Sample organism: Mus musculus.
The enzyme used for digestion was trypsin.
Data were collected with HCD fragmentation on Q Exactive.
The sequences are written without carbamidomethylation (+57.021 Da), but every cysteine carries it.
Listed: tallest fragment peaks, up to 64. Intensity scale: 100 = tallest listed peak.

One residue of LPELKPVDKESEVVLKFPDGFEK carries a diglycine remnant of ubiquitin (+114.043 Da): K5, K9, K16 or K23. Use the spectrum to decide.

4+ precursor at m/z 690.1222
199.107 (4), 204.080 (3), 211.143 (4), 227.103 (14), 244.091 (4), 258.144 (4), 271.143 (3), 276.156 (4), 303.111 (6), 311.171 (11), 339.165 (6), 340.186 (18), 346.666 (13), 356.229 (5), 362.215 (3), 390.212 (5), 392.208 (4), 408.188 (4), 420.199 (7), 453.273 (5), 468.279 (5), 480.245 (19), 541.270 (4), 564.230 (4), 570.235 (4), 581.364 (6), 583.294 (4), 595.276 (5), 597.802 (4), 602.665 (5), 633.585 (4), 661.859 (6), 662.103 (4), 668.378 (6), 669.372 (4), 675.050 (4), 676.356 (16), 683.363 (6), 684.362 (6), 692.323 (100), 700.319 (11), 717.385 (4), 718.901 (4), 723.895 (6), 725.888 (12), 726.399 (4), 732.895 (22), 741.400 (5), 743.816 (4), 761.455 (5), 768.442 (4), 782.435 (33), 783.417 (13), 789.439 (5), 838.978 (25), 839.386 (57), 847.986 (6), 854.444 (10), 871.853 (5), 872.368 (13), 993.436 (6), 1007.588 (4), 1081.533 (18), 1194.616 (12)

With the modification on K16 there is a fit to b13(2+) at 732.895, b14(2+) at 782.435 and b15(2+) at 838.978; with it on K9 there is not. The assignment to K16 agrees with y4 at 480.245, y6 at 692.323 and y7 at 839.386, while the assignment to K23 does not. The assignment to K16 agrees with b13(2+) at 732.895, b14(2+) at 782.435 and b15(2+) at 838.978, while the assignment to K5 does not. LPELKPVDKESEVVLK(gg)FPDGFEK, modified at K16.

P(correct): 99%
Annotated peaks: 199.107 -> int(PE-CO), 211.143 -> b2, 227.103 -> int(PE), 258.144 -> y2-H2O, 276.156 -> y2, 340.186 -> b3, 346.666 -> y6(2+), 356.229 -> int(LK(gg)), 362.215 -> int(K(gg)F-CO), 390.212 -> int(K(gg)F), 420.199 -> y7(2+), 453.273 -> b4, 468.279 -> int(PELK), 480.245 -> y4, 541.270 -> y8(2+), 581.364 -> b5, 595.276 -> y5, 597.802 -> y9(2+), 683.363 -> b12(2+), 692.323 -> y6, 723.895 -> b13-H2O(2+), 732.895 -> b13(2+), 782.435 -> b14(2+), 838.978 -> b15(2+), 839.386 -> y7, 1081.533 -> y8, 1194.616 -> y9